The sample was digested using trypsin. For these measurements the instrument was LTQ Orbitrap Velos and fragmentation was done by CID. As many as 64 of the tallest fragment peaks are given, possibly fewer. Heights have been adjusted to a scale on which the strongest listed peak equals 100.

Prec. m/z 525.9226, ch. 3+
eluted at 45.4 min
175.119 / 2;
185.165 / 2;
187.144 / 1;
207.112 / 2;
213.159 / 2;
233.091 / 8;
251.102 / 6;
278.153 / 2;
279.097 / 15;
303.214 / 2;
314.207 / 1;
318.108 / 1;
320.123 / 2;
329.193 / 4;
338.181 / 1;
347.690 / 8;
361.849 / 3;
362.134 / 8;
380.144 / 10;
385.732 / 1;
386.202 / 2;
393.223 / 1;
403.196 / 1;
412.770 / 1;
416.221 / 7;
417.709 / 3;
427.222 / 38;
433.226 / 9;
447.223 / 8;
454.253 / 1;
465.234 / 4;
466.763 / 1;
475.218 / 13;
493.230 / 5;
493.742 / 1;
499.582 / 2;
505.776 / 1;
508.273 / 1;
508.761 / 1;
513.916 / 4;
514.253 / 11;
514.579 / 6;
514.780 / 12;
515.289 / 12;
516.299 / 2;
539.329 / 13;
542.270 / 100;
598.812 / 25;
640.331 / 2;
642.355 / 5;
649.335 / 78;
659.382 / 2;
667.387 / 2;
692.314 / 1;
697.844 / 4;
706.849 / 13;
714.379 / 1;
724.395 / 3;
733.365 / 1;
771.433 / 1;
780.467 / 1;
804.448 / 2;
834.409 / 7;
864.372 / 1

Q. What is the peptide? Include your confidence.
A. YDTLPYEHRPER (confident)

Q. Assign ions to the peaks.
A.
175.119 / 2 [y1];
185.165 / 2 [?];
187.144 / 1 [?];
207.112 / 2 [?];
213.159 / 2 [?];
233.091 / 8 [?];
251.102 / 6 [a2];
278.153 / 2 [?];
279.097 / 15 [b2];
303.214 / 2 [?];
314.207 / 1 [?];
318.108 / 1 [?];
320.123 / 2 [?];
329.193 / 4 [?];
338.181 / 1 [?];
347.690 / 8 [y5++];
361.849 / 3 [?];
362.134 / 8 [b3-H2O];
380.144 / 10 [b3];
385.732 / 1 [?];
386.202 / 2 [?];
393.223 / 1 [?];
403.196 / 1 [?];
412.770 / 1 [?];
416.221 / 7 [?];
417.709 / 3 [?];
427.222 / 38 [?];
433.226 / 9 [y10+++];
447.223 / 8 [?];
454.253 / 1 [?];
465.234 / 4 [a4];
466.763 / 1 [?];
475.218 / 13 [b4-H2O];
493.230 / 5 [b4];
493.742 / 1 [y7++];
499.582 / 2 [?];
505.776 / 1 [?];
508.273 / 1 [?];
508.761 / 1 [?];
513.916 / 4 [?];
514.253 / 11 [?];
514.579 / 6 [?];
514.780 / 12 [?];
515.289 / 12 [?];
516.299 / 2 [?];
539.329 / 13 [?];
542.270 / 100 [y8++];
598.812 / 25 [y9++];
640.331 / 2 [y10-H2O++];
642.355 / 5 [?];
649.335 / 78 [y10++];
659.382 / 2 [?];
667.387 / 2 [?];
692.314 / 1 [b11-H2O++];
697.844 / 4 [y11-H2O++];
706.849 / 13 [y11++];
714.379 / 1 [?];
724.395 / 3 [?];
733.365 / 1 [?];
771.433 / 1 [?];
780.467 / 1 [?];
804.448 / 2 [?];
834.409 / 7 [?];
864.372 / 1 [b7-H2O]